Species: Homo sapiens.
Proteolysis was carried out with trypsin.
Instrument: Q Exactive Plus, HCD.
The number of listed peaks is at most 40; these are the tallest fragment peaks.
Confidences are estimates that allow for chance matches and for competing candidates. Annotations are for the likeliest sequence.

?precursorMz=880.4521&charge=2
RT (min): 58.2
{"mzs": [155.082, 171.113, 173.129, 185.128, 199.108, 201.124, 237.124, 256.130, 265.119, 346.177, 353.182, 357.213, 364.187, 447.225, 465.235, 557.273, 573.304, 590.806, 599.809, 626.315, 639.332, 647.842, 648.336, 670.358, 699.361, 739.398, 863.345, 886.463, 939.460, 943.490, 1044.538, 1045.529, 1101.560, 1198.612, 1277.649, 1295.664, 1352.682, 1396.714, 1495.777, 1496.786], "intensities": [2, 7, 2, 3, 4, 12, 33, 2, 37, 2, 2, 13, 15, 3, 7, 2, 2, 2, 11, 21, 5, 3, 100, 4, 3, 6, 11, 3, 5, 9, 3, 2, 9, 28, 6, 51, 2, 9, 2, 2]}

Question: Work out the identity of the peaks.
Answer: int(PG) (155.08), int(TP-CO) (171.11), int(VT-CO) (173.13), y1 (185.13), int(TP) (199.11), int(VT) (201.12), a2 (237.12), int(PGT) (256.13), b2 (265.12), b3-H2O (346.18), int(TPPG) (353.18), y3 (357.21), b3 (364.19), b4-H2O (447.23), b4 (465.24), int(PPGTGF) (557.27), int(PGTGFL) (573.30), y12-H2O++ (590.81), y12++ (599.81), y6 (626.32), y13-H2O++ (639.33), y13++ (648.34), y7 (739.40), y8 (886.46), y9 (943.49), y10 (1044.54), y11 (1101.56), y12 (1198.61), y13-H2O (1277.65), y13 (1295.66), y14 (1396.71), y15 (1495.78), y15 iso1 (1496.79)

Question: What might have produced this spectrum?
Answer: TYVTPPGTGFLPGDTAR[+10.0083]
Certainty: confident, 99%
Close rivals: -

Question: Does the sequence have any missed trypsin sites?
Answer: None were missed.

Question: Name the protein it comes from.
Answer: tRNA N6-adenosine threonylcarbamoyltransferase (OSGEP, Q9NPF4), residues 31 to 47.

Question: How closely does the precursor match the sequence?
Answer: The calculated m/z comes out at 880.4481, for an error of +4.6 ppm.